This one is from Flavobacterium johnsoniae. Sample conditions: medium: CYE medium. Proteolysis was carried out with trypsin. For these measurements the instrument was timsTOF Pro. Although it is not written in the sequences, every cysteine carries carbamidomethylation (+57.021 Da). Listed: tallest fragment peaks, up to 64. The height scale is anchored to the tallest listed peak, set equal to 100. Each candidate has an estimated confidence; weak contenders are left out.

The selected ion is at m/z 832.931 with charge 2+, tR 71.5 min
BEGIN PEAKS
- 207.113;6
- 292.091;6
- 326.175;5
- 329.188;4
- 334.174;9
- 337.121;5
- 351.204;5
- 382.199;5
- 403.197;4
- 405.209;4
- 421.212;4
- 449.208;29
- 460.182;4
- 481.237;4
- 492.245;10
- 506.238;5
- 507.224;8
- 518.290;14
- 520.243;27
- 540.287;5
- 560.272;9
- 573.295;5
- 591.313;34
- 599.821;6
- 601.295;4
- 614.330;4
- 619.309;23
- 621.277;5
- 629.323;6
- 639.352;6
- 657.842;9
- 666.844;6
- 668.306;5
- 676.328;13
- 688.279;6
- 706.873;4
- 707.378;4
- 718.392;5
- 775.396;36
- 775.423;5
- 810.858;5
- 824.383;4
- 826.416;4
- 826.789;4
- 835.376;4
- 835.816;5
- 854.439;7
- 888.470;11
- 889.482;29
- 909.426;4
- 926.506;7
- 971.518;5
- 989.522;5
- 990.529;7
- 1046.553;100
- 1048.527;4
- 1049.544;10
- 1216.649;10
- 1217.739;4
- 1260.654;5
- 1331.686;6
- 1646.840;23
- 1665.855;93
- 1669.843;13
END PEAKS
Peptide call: YAVDGIGTIEQITER
Est. probability: 99%
PTMs: none
Explained intensity: 47%
Cleavages seen: 8 of 14
Precursor neutral mass: 1663.847 Da
Identified fragments: y(3) (405.209) | y(4) (518.290) | y(6) (775.396) | y(7) (888.470) | y(8) (989.522) | y(9) (1046.553) | y(11) (1216.649) | y(12) (1331.686) | b(3) (334.174) | b(4) (449.208) | b(6) (619.309) | b(7) (676.328) | b(12) (1260.654) | y(5)-NH3 (629.323) | y(8)-H2O (971.518) | y(11)-H2O++ (599.821) | y(12)-NH3++ (657.842) | y(13)-H2O++ (706.873) | y(13)-NH3++ (707.378) | b(6)-H2O (601.295) | a(2) (207.113) | a(6) (591.313)